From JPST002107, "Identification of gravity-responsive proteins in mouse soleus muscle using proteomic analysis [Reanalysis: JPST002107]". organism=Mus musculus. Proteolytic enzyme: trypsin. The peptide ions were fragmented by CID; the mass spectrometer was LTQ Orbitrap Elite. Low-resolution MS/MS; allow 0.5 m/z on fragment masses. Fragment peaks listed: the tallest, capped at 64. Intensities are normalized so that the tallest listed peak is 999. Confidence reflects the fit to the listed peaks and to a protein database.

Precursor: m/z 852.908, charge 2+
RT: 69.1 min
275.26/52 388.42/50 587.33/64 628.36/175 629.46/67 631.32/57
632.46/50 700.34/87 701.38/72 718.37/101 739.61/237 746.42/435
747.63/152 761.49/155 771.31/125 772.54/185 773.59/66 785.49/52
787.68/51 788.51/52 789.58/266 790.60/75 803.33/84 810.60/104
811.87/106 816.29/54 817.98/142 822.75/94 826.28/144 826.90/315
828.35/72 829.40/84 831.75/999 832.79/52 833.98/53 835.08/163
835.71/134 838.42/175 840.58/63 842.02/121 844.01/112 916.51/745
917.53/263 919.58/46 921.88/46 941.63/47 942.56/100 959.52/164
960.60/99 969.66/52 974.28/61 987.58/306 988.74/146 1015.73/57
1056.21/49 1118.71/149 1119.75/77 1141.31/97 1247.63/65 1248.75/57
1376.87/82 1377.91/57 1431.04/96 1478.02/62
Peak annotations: none made
Top hit: no confident match